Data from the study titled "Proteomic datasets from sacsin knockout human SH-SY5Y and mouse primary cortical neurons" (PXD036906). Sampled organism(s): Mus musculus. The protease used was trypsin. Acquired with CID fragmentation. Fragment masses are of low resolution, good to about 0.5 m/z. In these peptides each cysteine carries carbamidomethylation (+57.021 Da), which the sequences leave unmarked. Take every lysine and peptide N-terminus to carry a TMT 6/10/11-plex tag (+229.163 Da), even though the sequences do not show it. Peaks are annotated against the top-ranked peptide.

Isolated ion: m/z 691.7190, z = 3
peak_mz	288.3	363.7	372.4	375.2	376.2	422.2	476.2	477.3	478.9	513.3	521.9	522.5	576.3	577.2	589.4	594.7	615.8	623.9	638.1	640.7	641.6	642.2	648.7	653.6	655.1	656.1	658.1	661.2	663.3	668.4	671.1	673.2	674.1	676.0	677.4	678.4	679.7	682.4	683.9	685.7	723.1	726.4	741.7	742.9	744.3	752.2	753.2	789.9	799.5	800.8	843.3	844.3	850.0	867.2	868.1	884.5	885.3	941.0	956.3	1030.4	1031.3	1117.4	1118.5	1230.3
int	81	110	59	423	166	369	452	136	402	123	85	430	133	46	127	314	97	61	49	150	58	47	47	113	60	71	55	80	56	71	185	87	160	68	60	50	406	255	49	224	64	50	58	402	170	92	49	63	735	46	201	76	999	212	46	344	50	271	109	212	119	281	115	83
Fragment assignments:
- y3, 375.2
- b7^2, 422.2
- y4, 476.2
- y4 isotope, 477.3
- b8^2, 478.9
- b9-18^2, 513.3
- b9^2, 522.5
- b10-18^2, 594.7
- y10^2, 615.8
- b11^2, 661.2
- b5, 673.2
- parent-18^3, 685.7
- b6-18, 726.4
- b12^2, 742.9
- b6, 744.3
- y6, 752.2
- y6 isotope, 753.2
- b13^2, 799.5
- b7, 843.3
- b7 isotope, 844.3
- b14^2, 850.0
- y7, 867.2
- y7 isotope, 868.1
- b15-18^2, 884.5
- b16-18^2, 941.0
- y8, 1030.4
- y8 isotope, 1031.3
- y9, 1117.4
- y9 isotope, 1118.5
Assignment: AVATTAVISYDYLTSLR - 99%
Modifications: only the fixed ones | Chemical formula: C91[13C]4H154N21[15N]O29 | Monoisotopic mass: 2072.1357 Da | Mass error: -0.2 ppm | Bonds covered: 10 of 16 | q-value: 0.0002 | Species: Mus musculus | Measured neutral mass: 2072.135 Da | Order taken from the database: A1-T5, S15-R17